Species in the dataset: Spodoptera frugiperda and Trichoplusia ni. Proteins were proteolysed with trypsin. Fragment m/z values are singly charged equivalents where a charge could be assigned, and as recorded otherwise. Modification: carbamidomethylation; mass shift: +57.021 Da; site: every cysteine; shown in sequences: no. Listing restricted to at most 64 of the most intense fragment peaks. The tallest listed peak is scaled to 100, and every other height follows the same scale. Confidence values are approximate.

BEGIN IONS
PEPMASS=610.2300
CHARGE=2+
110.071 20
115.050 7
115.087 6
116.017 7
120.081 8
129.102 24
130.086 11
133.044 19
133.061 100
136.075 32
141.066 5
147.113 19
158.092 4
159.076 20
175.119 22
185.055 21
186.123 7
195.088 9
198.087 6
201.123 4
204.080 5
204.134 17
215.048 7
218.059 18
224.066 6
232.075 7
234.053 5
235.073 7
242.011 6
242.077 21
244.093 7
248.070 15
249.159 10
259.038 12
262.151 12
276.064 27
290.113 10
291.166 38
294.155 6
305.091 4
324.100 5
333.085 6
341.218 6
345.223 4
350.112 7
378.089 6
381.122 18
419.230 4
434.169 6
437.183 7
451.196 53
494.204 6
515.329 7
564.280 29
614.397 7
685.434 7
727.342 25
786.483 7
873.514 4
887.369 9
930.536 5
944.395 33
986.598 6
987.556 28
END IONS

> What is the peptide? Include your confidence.
* DCGCYLCSGK (prob. 99%)

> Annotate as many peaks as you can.
y1-H2O 129.102
y1-NH3 130.086
immonium C(cam) 133.044
immonium Y 136.075
y1 147.113
y2-H2O 186.123
y2 204.134
a2 248.070
b2 276.064
y3 291.166
a3 305.091
b3 333.085
internal CGC 378.089
internal GCY 381.122
y4-NH3 434.169
internal CYL 437.183
y4 451.196
internal GCYL 494.204
y5 564.280
y6 727.342
y7 887.369
y8 944.395